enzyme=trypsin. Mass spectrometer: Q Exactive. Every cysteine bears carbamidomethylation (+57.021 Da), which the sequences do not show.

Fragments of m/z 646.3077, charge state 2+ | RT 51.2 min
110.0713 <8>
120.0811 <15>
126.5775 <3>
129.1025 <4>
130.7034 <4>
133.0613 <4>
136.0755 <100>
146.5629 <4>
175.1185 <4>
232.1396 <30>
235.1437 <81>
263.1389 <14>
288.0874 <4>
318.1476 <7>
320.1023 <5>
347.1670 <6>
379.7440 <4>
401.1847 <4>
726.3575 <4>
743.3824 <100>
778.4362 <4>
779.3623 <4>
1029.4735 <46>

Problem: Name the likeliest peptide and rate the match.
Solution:
- YVGNDPWLDGR: firm, 99%

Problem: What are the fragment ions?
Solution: 136.0755 imm Y, 743.3824 y_6, 235.1437 a_2, 1029.4735 y_9, 232.1396 y_2, 263.1389 b_2, 347.1670 y_3, 726.3575 y_6-NH3, 175.1185 y_1

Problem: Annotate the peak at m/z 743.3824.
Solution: The signal at m/z 743.3824 corresponds to y_6, namely the last 6 residues (PWLDGR), charge 1+.

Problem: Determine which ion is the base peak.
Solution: Assignment for m/z 136.0755: imm Y, i.e. the immonium ion of tyrosine.

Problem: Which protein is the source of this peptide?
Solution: Cytochrome c oxidase subunit 1 (BKP66_02025, A0AAP7TCF7), residues 491 to 501; number of other genes with the same peptide: 1.

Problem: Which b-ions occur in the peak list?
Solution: b2.